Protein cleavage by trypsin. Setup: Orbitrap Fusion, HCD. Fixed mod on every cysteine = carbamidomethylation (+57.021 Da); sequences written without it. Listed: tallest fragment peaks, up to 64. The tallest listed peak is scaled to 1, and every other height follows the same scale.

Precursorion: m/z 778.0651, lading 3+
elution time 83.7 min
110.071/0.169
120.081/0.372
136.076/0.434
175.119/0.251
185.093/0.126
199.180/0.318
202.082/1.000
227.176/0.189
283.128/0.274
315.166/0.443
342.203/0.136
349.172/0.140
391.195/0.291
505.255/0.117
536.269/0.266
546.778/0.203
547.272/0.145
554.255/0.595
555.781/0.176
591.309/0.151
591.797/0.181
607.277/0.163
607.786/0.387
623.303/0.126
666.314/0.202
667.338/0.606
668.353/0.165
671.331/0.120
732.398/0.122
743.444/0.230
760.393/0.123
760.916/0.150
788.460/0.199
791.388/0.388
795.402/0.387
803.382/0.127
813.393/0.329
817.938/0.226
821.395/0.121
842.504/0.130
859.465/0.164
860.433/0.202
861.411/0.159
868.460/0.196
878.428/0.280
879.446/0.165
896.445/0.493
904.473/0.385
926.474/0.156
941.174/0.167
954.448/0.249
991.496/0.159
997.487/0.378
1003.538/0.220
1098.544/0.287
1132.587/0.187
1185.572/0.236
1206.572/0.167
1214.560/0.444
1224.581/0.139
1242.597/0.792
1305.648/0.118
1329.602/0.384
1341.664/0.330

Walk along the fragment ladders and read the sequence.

For precursor m/z 778.0651 and charge 3+: neutral mass 2331.173 Da.

y series | from C-terminus | start H2O + H+ (19.018):
y1 175.119: +156.101 = R
y3 391.195: +216.076 = possibly D + T, or E + S (order not shown)
y4 554.255: +163.060 = Y
y5 667.338: +113.083 = L/I
y6 795.402: +128.064 = Q
y7 896.445: +101.043 = T
y8 997.487: +101.042 = T
y9 1098.544: +101.057 = T
y10 1185.572: +87.028 = S
y11 1242.597: +57.025 = G
y12 1341.664: +99.067 = V
From the last y ion to the intact peptide (MH+): 990.52 = a gap, left open

b fragments, read from the N-terminus, starting with one proton (1.007):
b2 202.082: +201.075 = possibly N + S (order not shown)
b3 315.166: +113.084 = L/I
b5 607.277: +292.111 = possibly E + Y (order not shown)
b7 821.395: +214.118 = possibly L/I + T (order not shown)
b8 878.428: +57.033 = G
b9 991.496: +113.068 = L/I

What the steps support is <201.075>L<292.111><214.118>GLVGSTTTQLY<216.076>R; they leave the rest open. Any L could be I.

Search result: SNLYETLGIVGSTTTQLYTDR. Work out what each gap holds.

The gap of 201.075 is SN, calculated 201.075.
The gap of 292.111 is YE, calculated 292.106.
The gap of 214.118 is TL, calculated 214.132.
The gap of 216.076 is TD, calculated 216.075.
The whole peptide comes to 2331.159 Da, against 2331.173 measured.

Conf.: probable
Annotated peaks: {"175.12": "y1", "391.20": "y3", "554.26": "y4", "667.34": "y5", "795.40": "y6", "896.45": "y7", "997.49": "y8", "1098.54": "y9", "1185.57": "y10", "1242.60": "y11", "1341.66": "y12", "671.33": "y12^2", "202.08": "b2", "315.17": "b3", "607.28": "b5", "821.40": "b7", "878.43": "b8", "991.50": "b9", "1224.58": "y11-H2O", "803.38": "b7-H2O", "861.41": "b8-NH3", "136.08": "Y immonium"}